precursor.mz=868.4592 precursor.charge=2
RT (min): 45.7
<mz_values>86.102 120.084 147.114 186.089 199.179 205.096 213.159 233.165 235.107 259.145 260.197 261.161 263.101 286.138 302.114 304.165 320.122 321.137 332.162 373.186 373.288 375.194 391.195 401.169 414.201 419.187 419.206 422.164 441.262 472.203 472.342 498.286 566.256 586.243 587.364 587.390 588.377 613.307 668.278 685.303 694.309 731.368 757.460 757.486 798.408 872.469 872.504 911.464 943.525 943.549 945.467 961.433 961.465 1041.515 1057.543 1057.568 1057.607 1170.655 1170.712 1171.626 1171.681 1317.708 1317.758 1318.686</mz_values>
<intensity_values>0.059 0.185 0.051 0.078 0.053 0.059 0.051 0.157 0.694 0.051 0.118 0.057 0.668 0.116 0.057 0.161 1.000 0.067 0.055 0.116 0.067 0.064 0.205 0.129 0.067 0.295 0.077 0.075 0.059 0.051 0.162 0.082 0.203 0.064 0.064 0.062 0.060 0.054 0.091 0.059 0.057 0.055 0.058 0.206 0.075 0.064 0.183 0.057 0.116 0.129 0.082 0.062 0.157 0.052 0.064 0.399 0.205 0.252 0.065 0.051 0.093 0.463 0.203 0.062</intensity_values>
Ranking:
1. DFGVFINADGIDVLIK (confidence 99%)
Modified residues: none | Formula: C81H126N18O24 | Calculated monoisotopic mass: 1734.9192 Da | Precursor error: -8.9 ppm | Cleavages seen: 12 of 15 | Source protein: Small ribosomal subunit protein bS1 (rpsA, P56008) | Position in protein: 473-488 | Protein's organism: Helicobacter pylori | Neutral mass: 1734.904 Da | Order not shown by the fragments: D1-F2, G10-D12
Labelled peaks: F immonium (120.084), y_1 (147.114), int. NA (186.089), int. FG (205.096), int. VL (213.159), int. FI-CO (233.165), a_2 (235.107), y_2 (260.197), int. FI (261.161), b_2 (263.101), int. DGI (286.138), b_3-H2O (302.114), int. FGV (304.165), b_3 (320.122), y_3 (373.288), a_4 (391.195), b_4 (419.187), y_4 (472.342), b_5 (566.256), y_7 (757.486), y_8 (872.504), y_9 (943.549), b_9-H2O (961.433), y_10 (1057.607), y_11 (1170.655), y_12 (1317.758)

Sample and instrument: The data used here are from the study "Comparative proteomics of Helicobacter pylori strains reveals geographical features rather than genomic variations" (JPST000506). Sample conditions: organism: Helicobacter pylori. The peptides result from digestion with trypsin.